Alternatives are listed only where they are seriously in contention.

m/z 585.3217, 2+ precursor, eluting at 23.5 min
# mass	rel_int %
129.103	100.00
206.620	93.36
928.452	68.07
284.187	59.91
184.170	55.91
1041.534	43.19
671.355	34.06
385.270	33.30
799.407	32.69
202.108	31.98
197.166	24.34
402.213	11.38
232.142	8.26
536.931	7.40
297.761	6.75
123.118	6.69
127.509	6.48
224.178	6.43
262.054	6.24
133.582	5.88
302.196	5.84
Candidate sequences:
1. KLEQYYIGR (99%)
Mods: none | Chemical formula: C54H84N14O15 | Mass error: +4.1 ppm | Bonds covered: 5 of 8 | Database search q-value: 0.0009 | Protein match: 5-methyltetrahydropteroyltriglutamate--homocysteine methyltransferase (PFDSM3638_06320, A0A5C0XVT0) | Residues: 19-27 | Stretches of unproven order: Y5-I7, G8-R9
What each peak is:
| m/z | ion |
|---|---|
| 928.452 | y7 |
| 1041.534 | y8 |
| 671.355 | y5 |
| 799.407 | y6 |
| 232.142 | y2 |
| 224.178 | b2-H2O |

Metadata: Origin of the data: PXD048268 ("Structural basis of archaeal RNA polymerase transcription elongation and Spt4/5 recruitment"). The sample was prepared from Pyrococcus furiosus. Experimental condition: material: His-tag affinity eluate from cell lysate; genotype: His-tagged rpoD (RNA polymerase subunit D); treatment: pulldown bait: His-tagged RNA polymerase; time: 12 hours growth; medium: half-strength SME with yeast extract, peptone, pyruvate; setting: 95 °C, anaerobic. The proteins underwent trypsin digestion. Instrument for these spectra: Q Exactive HF.